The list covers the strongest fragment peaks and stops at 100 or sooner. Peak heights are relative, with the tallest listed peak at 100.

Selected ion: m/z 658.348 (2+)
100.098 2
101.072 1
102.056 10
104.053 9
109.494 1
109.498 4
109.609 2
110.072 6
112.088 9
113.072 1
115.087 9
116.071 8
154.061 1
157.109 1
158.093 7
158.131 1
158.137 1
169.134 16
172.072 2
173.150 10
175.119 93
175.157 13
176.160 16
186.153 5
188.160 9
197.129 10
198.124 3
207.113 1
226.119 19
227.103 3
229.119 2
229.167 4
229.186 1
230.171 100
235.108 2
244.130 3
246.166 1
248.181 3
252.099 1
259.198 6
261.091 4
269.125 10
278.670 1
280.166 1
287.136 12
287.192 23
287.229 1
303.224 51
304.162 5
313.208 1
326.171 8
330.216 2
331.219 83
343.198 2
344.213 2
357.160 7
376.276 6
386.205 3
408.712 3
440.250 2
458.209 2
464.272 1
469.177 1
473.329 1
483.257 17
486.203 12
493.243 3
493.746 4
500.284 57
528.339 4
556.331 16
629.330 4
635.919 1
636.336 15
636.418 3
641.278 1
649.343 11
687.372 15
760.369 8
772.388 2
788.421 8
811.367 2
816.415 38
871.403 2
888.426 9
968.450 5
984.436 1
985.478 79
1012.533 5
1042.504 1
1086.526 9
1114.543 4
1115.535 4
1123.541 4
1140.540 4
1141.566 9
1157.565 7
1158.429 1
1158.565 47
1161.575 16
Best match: [+229.1629]-TPQMEPVER
Posterior probability: 0.99
Mods: a TMT 6/10/11-plex tag on the N-terminus
Elemental formula: C53[13C]4H95N14[15N]O18S
Theoretical neutral mass: 1314.6805 Da
Share of listed intensity explained: 71%
Bond coverage: 7 of 8
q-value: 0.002
Annotated peaks: 230.171 (cleaved tag), 175.119 (y1), 331.219 (b1), 985.478 (y8), 500.284 (y4), 303.224 (a1), 816.415 (b5), 226.119 (internal-PQ), 483.257 (y4-NH3), 556.331 (b3), 169.134 (internal-PV-CO), 687.372 (b4), 287.136 (y2-NH3), 486.203 (internal-PQME), 649.343 (precursor-H2O++), 102.056 (Imm-E), 197.129 (internal-PV), 888.426 (y7), 104.053 (Imm-M), 112.088 (Imm-R-NH3), 788.421 (a5), 760.369 (y6), 326.171 (internal-EPV), 357.160 (internal-PQM), 158.093 (y1-NH3), 1012.533 (b7), 968.450 (y8-NH3), 304.162 (y2), 528.339 (a3), 629.330 (y5), 493.746 (y8++ 13C), 261.091 (internal-ME), 493.243 (y8++), 227.103 (internal-EP), 198.124 (internal-PQ-CO), 386.205 (y3-NH3), 871.403 (y7-NH3), 229.119 (internal-VE), 157.109 (y1-H2O), 101.072 (Imm-Q)

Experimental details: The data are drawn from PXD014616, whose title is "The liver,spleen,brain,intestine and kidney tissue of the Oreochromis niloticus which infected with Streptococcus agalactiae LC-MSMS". Organism(s): Oreochromis niloticus niloticus. The sample: fraction: 5. Proteins were proteolysed with trypsin. The measurements used Q Exactive as the mass spectrometer and HCD for fragmentation.